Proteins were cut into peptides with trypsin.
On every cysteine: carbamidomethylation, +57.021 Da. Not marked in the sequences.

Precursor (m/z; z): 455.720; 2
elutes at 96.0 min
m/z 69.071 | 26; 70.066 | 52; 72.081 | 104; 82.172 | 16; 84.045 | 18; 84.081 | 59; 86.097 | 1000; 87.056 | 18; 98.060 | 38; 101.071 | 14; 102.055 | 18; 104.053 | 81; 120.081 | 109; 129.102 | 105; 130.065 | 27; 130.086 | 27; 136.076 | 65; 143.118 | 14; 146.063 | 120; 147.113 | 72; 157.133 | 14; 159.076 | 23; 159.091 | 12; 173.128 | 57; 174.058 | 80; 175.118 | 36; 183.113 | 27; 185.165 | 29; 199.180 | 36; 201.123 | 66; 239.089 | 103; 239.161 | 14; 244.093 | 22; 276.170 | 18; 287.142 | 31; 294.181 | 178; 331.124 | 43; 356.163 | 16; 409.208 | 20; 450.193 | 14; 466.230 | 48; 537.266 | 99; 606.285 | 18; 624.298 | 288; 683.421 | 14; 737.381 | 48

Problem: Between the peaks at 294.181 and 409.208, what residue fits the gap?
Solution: Here the gap is 115.027, a match for aspartate (D) with its residue mass of 115.027.

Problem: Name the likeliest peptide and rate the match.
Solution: (ac)-MISAGDFK (99%)

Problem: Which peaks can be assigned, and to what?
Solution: y1 (147.113); y2 (294.181); y3 (409.208); y4 (466.230); y5 (537.266); y6 (624.298); y7 (737.381); b1 (174.058); b2 (287.142); y1-H2O (129.102); y1-NH3 (130.086); y2-H2O (276.170); y6-H2O (606.285); b3-H2O (356.163); a1 (146.063); int SA (159.076); int IS-CO (173.128); int IS-H2O (183.113); int IS (201.123); int AGD (244.093); int SAGD (331.124); immonium K-NH3 (84.081); immonium L/I (86.097); immonium M (104.053); immonium F (120.081)

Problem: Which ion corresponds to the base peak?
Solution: m/z 86.097 is labelled immonium L/I, which refers to the immonium ion of leucine or isoleucine.

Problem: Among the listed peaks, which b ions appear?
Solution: b1 and b2.